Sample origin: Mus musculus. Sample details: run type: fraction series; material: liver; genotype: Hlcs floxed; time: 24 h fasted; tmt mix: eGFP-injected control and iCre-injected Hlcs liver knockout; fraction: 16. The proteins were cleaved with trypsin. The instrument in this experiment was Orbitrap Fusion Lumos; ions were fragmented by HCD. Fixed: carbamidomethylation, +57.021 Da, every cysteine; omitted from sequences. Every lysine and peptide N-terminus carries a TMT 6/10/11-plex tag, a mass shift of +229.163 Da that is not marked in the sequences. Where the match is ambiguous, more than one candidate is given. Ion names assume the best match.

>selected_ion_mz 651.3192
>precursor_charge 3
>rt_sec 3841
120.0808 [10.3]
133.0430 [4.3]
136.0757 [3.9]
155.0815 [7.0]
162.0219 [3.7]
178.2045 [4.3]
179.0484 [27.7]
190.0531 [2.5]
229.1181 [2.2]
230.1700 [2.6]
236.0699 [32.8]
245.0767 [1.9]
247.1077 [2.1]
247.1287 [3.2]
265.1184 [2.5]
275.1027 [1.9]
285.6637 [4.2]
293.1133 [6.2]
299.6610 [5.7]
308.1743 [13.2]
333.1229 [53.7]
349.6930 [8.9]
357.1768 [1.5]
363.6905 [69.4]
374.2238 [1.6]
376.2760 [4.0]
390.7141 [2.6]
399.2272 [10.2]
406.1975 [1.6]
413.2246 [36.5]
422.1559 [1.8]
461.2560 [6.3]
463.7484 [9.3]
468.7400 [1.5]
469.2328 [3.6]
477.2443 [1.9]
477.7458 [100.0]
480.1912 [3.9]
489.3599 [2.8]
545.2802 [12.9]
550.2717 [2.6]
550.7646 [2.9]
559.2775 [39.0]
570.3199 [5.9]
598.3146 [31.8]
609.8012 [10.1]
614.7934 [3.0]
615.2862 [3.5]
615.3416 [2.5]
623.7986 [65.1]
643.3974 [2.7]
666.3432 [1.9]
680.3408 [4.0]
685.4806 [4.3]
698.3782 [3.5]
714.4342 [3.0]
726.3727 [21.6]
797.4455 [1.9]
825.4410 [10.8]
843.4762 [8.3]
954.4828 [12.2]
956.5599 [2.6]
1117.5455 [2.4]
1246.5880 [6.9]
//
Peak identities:
  120.08 imm F
  133.04 imm C(cam)
  136.08 imm Y
  155.08 int(PG)
  179.05 y1
  229.12 int(VE)
  230.17 intact tag
  236.07 y2
  265.12 int(EY-CO)
  275.10 int(EY-H2O)
  293.11 int(EY)
  299.66 b4^2
  333.12 y3
  357.18 int(QVE)
  363.69 b5^2
  374.22 b2
  406.20 int(YEI)
  413.22 b6^2
  422.16 int(EYE)
  461.26 b3
  468.74 b7-H2O^2
  469.23 b7-NH3^2
  477.75 b7^2
  480.19 y4
  550.27 b8-H2O^2
  550.76 b8-NH3^2
  559.28 b8^2
  570.32 a4
  598.31 b4
  614.79 b9-H2O^2
  615.29 b9-NH3^2
  623.80 b9^2
  680.34 b10^2
  698.38 a5
  726.37 b5
  797.45 a6
  825.44 b6
  954.48 b7
  1117.55 b8
  1246.59 b9
Leading candidate: GSSHQVEYEILFPGC - 99%
Modified residues: only the fixed ones
Theoretical neutral mass: 1950.9349 Da
Precursor error: +0.5 ppm
Bonds covered: 13 of 14
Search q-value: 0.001
Observed mass: 1950.936 Da
Cleavage: one end was not made by the enzyme